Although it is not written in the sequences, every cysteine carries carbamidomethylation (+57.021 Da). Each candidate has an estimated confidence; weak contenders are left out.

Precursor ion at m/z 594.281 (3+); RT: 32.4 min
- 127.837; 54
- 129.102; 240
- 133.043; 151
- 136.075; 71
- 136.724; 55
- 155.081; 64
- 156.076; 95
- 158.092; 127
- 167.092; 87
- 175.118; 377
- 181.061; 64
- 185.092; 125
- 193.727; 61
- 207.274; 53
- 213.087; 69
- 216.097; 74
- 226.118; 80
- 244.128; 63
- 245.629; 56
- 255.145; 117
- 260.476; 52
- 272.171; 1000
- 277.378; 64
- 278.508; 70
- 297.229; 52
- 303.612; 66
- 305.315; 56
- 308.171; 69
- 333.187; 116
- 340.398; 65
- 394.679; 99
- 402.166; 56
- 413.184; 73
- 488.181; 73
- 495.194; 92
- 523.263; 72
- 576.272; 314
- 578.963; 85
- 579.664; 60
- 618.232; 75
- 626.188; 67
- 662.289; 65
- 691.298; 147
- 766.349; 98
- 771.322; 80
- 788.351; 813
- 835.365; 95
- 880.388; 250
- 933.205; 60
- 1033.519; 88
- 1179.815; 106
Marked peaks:
* 175.118 = y1 +R
* 333.187 = y3 +TG
* 576.272 = y5 +NE
* 691.298 = y6 +D
* 788.351 = y7 +P
* 394.679 = y7++
* 216.097 = b2 +SQ
* 523.263 = b5 +GLH
* 766.349 = b7 +EN
* 880.388 = b8 +N
* 158.092 = y1-NH3
* 771.322 = y7-NH3
* 308.171 = int GLH
* 495.194 = int HENN
Shortlist:
1) SQGLHENNIPDNETGR (prob. 99%)
Cleavages seen: 9 of 15 | From protein: Vasculin (GPBP1, Q86WP2) | Protein positions: 107-122 | Taxon: Homo sapiens | Neutral mass: 1779.821 Da | Residues whose order the peaks leave open: S1-Q2, G3-H5, E6-N7, N12-E13, T14-G15

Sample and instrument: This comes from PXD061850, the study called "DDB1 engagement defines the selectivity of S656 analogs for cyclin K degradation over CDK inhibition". Source organism: Homo sapiens. Recorded for this sample: strain: OCI-AML5; material: cells. For digestion, trypsin was used. Instrument and fragmentation method: Q Exactive HF, HCD.